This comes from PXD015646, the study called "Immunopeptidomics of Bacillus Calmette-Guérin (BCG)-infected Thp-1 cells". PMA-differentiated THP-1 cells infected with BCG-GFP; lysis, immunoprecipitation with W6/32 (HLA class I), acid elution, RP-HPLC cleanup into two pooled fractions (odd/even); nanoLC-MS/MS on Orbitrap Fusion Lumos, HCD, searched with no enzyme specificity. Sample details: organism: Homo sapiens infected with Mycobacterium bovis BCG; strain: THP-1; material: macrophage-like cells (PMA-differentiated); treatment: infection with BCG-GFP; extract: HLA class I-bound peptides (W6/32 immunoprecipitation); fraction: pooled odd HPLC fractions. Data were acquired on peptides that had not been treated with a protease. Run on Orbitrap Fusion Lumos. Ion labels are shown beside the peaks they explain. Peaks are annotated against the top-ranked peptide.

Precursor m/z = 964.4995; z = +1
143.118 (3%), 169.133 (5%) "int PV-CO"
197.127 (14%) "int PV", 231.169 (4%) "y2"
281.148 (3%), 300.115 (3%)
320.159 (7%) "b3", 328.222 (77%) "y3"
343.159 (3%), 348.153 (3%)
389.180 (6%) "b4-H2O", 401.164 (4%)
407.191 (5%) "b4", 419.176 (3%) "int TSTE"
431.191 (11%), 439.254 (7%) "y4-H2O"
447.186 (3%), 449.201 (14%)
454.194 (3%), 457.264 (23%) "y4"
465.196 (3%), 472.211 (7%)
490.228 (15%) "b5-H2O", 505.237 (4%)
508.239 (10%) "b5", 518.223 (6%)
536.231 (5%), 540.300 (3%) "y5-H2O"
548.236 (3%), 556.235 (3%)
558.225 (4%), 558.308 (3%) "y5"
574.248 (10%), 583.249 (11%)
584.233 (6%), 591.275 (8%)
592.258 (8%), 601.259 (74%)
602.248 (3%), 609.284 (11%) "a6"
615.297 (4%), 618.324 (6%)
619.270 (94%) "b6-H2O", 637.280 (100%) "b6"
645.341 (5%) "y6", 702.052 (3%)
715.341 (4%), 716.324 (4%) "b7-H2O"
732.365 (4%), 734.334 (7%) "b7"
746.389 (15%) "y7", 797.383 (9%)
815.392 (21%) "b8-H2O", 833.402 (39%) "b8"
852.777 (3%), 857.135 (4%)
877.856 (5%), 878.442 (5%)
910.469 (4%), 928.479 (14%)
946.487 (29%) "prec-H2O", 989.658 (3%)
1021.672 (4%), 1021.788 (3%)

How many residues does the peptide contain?
The peptide is 9 residues long.

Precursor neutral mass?
Applying (m/z − 1.00728) × 1 yields 963.492 Da.

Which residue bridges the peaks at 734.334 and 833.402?
Subtraction gives 99.068, which matches the residue mass of valine (V) (99.068).

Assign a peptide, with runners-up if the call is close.
1. FATSTEPVL	0.99

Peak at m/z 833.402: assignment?
The m/z 833.402 peak is b8, meaning the first 8 residues (FATSTEPV), charge 1+.

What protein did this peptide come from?
E3 ubiquitin-protein ligase MYCBP2 (MYCBP2, O75592, Homo sapiens), residues 485 to 493.

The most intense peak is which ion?
m/z 637.280: b6, the first 6 residues (FATSTE), charge 1+.

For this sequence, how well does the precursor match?
Computed m/z 964.4986, giving +0.9 ppm error.